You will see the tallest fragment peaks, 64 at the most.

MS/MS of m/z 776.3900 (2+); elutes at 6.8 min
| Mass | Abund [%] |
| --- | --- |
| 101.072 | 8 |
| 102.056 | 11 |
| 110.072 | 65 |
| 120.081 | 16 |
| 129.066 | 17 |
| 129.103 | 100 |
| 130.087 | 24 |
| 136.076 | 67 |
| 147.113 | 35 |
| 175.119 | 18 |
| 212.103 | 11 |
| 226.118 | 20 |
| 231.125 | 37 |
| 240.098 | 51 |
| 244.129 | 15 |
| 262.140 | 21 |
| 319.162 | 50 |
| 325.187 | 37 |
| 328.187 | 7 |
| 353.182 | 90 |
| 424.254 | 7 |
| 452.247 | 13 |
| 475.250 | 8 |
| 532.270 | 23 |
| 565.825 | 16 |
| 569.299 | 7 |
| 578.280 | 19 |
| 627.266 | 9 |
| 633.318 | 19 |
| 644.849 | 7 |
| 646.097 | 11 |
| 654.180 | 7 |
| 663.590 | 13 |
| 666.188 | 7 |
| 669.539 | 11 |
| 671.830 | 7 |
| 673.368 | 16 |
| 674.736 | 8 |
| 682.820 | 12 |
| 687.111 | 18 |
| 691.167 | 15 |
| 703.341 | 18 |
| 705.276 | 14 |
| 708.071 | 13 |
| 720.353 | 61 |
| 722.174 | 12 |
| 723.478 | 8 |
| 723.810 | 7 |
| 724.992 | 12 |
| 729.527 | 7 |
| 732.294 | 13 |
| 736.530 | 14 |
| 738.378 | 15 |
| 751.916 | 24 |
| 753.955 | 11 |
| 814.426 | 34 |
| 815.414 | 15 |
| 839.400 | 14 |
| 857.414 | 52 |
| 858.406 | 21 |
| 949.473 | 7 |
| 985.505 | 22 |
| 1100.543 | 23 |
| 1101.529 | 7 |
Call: (pyro)-QQLVDKHSTGGVGDK (confidence 99%)
Matched intensity: 60%
Cleavages seen: 12 of 14
Protein match: Thymidine phosphorylase (TYMP, P19971)
Residues: 110-124
Peaks accounted for: 147.113 (y(1)); 262.140 (y(2)); 319.162 (y(3)); 475.250 (y(5)); 532.270 (y(6)); 633.318 (y(7)); 720.353 (y(8)); 857.414 (y(9)); 985.505 (y(10)); 1100.543 (y(11)); 240.098 (b(2)); 353.182 (b(3)); 452.247 (b(4)); 703.341 (b(14)++); 129.103 (y(1)-H2O); 130.087 (y(1)-NH3); 244.129 (y(2)-H2O); 839.400 (y(9)-H2O); 814.426 (b(7)-H2O); 815.414 (b(7)-NH3); 212.103 (a(2)); 325.187 (a(3)); 424.254 (a(4)); 328.187 (int. LVD); 101.072 (imm. Q); 110.072 (imm. H)

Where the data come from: Source organism: Homo sapiens. The sample: material: peripheral blood mononuclear cells; treatment: inflammatory stimulation; extract: cytoplasmic protein fraction; method: Q Exactive, shotgun LC-MS/MS. Digested with trypsin. Which fragmentation method? HCD.